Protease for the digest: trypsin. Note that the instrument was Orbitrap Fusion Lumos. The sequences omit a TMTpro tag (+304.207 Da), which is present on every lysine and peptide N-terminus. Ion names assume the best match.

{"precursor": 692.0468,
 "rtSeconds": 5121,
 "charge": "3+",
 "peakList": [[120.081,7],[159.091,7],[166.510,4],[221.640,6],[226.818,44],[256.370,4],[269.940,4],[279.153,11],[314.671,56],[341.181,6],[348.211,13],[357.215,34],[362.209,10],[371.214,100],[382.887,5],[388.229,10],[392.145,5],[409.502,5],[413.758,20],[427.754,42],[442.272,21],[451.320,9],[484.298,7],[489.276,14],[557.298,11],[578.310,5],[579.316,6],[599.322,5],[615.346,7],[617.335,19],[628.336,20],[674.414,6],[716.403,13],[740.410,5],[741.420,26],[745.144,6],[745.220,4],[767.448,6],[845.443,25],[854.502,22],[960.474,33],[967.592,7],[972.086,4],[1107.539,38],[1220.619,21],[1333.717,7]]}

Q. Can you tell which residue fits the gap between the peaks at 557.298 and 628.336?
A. The observed gap, 71.038, agrees with the residue mass of alanine (A), 71.037.

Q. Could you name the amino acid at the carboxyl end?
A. R (arginine).

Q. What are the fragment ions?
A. b4²⁺ at 371.214, b3²⁺ at 314.671, b5²⁺ at 427.754, y10 at 1107.539, y9 at 960.474, b4 at 741.420, y8 at 845.443, b5 at 854.502, b1 at 442.272, y11 at 1220.619, b3 at 628.336, y6 at 617.335, y5 at 489.276, y7 at 716.403, b2 at 557.298, b2²⁺ at 279.153, y4 at 388.229, b4-H2O²⁺ at 362.209, b8²⁺ at 615.346, b6 at 967.592, immonium F at 120.081, b6²⁺ at 484.298, y12 at 1333.717, b1²⁺ at 221.640, internal-FDE at 392.145, y6-H2O at 599.322

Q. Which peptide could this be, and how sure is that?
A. HN[+0.9840]ALLIFDEVQTGVGR
Assignment confidence: 0.99
Alternatives: nothing close

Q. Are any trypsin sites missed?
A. No missed cleavages.